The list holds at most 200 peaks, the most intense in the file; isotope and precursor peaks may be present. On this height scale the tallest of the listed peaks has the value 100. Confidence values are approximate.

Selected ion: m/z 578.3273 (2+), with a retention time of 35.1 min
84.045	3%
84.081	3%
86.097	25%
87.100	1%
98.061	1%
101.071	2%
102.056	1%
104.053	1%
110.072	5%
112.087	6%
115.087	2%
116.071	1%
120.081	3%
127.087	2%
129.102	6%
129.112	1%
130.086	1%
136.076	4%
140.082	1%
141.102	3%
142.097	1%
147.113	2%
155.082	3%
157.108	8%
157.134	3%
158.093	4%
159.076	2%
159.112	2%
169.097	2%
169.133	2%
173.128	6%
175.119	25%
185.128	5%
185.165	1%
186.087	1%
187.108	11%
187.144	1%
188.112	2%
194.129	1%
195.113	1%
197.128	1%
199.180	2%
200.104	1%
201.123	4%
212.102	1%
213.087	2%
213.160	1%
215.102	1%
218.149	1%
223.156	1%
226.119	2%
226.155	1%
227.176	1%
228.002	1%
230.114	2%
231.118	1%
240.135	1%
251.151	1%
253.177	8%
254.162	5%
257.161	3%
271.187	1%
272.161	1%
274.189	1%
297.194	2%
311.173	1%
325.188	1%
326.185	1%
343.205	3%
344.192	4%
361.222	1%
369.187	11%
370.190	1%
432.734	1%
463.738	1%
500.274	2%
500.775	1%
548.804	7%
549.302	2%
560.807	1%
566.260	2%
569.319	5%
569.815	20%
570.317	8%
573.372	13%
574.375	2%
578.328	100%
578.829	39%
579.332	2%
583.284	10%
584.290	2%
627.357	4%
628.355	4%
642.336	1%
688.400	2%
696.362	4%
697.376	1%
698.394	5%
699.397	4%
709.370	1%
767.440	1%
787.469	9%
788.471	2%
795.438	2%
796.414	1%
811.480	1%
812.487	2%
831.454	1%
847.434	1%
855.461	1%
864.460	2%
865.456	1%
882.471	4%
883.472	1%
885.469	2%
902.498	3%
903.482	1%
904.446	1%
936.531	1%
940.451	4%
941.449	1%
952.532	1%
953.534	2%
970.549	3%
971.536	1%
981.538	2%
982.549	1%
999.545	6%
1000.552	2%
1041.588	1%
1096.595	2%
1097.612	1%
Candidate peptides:
* RPDVDIVSVR | 99%
Modified residues: none
Chemical formula: C49H86N16O16
Intensity explained: 72%
Backbone bonds with an ion: 9 of 9
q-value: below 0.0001
Source protein: Porphobilinogen deaminase (hemC, Q1D8Z8)
Residues: 139-148
Taxon: Myxococcus xanthus
Residues whose order the peaks leave open: none
Fragment annotation:
- prec²⁺, 578.328
- prec²⁺ 13C, 578.829
- y1, 175.119
- imm. L/I, 86.097
- prec-NH3²⁺, 569.815
- y5, 573.372
- b3, 369.187
- VS internal, 187.108
- b5, 583.284
- y7, 787.469
- y1-H2O, 157.108
- prec-NH3²⁺ 13C, 570.317
- imm. R-NH3, 112.087
- y9, 999.545
- b2, 254.162
- prec-H2O²⁺, 569.319
- b6, 696.362
- y3-NH3, 344.192
- y1-NH3, 158.093
- b8, 882.471
- y3-H2O, 343.205
- y8, 902.498
- y2-NH3, 257.161
- b8-H2O, 864.460
- b7, 795.438
- y6, 688.400
- VS-H2O internal, 169.097
- b5-NH3, 566.260
- VS internal 13C, 188.112
- y9 13C, 1000.552
- y8-NH3, 885.469
- b9, 981.538
- y9²⁺, 500.274
- prec²⁺ 13C2, 579.332
- y5 13C, 574.375
- y7 13C, 788.471
- PD internal, 213.087
- b5 13C, 584.290
- VS-CO internal, 159.112
- imm. L/I 13C, 87.100
- b8 13C, 883.472
- IV-CO internal, 185.165
- b8-H2O 13C, 865.456
- b9 13C, 982.549
- y2, 274.189
- a7, 767.440
- b3 13C, 370.190
- DV internal, 215.102
- a1, 129.112
- y3, 361.222
- y9²⁺ 13C, 500.775
- b8-H2O²⁺, 432.734
- IV internal, 213.160
Probably co-isolated: IASALAGQVPAR/2 at m/z 577.34, with b2 185.128, b3 272.161, y6 627.357, y7 698.394, y8 811.480

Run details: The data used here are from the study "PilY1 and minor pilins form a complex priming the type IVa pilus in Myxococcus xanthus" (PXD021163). Sampled organism(s): Myxococcus xanthus DK 1622. Experimental condition: strain: DK1622 derivative. Protease for the digest: trypsin. Measured on Q Exactive.